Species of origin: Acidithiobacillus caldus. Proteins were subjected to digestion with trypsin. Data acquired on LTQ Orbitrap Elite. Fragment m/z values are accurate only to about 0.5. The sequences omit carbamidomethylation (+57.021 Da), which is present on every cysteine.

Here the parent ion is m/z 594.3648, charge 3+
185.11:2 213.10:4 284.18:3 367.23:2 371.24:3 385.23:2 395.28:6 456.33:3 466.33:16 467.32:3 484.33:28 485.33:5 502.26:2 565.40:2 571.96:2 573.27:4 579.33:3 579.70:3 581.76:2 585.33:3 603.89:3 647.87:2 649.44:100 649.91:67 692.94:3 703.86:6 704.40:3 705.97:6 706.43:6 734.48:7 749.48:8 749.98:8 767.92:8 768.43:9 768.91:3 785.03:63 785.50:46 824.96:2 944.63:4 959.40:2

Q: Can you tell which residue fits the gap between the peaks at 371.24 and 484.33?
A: A difference of 113.09 is observed; it matches leucine or isoleucine (L/I), residue mass 113.08.

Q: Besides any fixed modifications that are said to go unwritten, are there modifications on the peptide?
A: No modification to report.

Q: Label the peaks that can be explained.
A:
ion	m/z
a2	185.11
b3	284.18
b4	371.24
a5	456.33
b5-H2O	466.33
b5-H2O iso1	467.32
b5	484.33
b5 iso1	485.33
y10++	565.40
y12++	649.44
y13++	705.97
y6	734.48
y14++	749.48
y15++	785.03
y8	944.63

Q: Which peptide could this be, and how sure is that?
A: IVASLPAGQPIPVLLHR
Reliability: near certain

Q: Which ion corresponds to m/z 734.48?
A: m/z 734.48: y6, the last 6 residues (PVLLHR), charge 1+.

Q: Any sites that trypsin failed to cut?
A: No, none.

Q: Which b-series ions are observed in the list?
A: b3, b4 and b5.

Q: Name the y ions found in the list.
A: y6, y8, y10, y12, y13, y14 and y15.